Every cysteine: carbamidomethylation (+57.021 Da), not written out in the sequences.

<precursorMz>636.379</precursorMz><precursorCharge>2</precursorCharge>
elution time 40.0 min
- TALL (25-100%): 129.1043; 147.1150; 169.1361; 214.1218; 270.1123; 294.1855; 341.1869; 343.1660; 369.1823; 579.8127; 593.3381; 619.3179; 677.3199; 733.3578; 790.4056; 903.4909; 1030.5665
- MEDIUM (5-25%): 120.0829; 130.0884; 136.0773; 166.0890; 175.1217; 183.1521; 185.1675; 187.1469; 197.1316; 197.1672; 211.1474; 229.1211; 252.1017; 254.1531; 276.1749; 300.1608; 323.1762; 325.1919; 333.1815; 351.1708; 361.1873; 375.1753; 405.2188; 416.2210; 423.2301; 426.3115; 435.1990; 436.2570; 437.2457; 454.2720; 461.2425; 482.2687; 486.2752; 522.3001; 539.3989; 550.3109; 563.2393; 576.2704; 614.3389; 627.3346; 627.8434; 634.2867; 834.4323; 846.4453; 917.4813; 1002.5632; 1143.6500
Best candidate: KILAIVASN(deam)GER
Conf.: fairly high, 95%
Elemental formula: C55H98N16O18
Matched intensity: 12%
Bond coverage: 8 of 11
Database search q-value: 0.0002
Protein match: Cysteine synthase (cysK, A0A2X0PVX8)
Protein's organism: Brochothrix thermosphacta
Observed mass: 1270.743 Da
Stretches of unproven order: A7-N9, G10-E11
Peak assignments: 175.12 -> y1 | 361.19 -> y3 | 426.31 -> b4 | 539.40 -> b5 | 634.29 -> y6 | 733.36 -> y7 | 846.45 -> y8 | 917.48 -> y9 | 1030.57 -> y10 | 1143.65 -> y11

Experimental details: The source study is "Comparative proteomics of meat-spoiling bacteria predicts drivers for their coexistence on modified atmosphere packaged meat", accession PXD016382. The sample: material: bacterial cells; medium: meat simulation medium; time: exponential growth phase. Digested with trypsin. MS2 spectra: HCD, acquired on Q Exactive HF-X.